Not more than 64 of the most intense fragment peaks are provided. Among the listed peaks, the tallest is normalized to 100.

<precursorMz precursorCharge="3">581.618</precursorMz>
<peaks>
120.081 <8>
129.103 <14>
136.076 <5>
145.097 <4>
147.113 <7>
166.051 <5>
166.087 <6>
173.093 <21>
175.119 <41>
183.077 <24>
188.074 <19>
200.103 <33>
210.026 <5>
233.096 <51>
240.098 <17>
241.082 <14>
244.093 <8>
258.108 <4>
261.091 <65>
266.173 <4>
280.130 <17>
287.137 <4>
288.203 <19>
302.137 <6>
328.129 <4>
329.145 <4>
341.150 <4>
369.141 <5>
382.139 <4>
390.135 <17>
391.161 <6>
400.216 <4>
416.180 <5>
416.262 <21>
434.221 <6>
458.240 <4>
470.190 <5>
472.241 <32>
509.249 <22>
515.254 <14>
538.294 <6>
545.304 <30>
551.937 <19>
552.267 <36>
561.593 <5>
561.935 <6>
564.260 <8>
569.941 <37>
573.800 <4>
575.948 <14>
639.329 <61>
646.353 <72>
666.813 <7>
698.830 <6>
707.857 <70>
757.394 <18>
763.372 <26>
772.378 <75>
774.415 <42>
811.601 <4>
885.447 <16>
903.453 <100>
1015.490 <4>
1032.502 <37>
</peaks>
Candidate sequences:
1. AQEHDSSTLNESIRR 99%
Calculated mass: 1741.8343 Da | Matched intensity: 37% | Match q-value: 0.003 | Protein: Protein YIPF6 (Yipf6, Q8BR70) | Protein's organism: Mus musculus | Order not shown by the fragments: A1-Q2, D5-S6, S7-L9, N10-E11, S12-R14
Fragment ions:
* 175.119 = y1 +R
* 266.173 = y4++ +SIR
* 774.415 = y6 +NE
* 538.294 = y9++ +STL
* 639.329 = y11++ +DS
* 707.857 = y12++ +H
* 472.241 = y12+++
* 772.378 = y13++ +E
* 515.254 = y13+++
* 200.103 = b2 +AQ
* 329.145 = b3 +E
* 757.394 = y6-NH3
* 763.372 = y13-H2O++
* 183.077 = b2-NH3
* 369.141 = b7-H2O++
* 575.948 = precursor-NH3+++
* 382.139 = internal EHD

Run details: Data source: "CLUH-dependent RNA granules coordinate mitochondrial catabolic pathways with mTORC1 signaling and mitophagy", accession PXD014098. Sample origin: Mus musculus. Experimental condition: material: primary hepatocytes; genotype: liver-specific Cluh knockout. Enzyme used for proteolysis: trypsin. Recorded with HCD fragmentation (instrument: Q Exactive).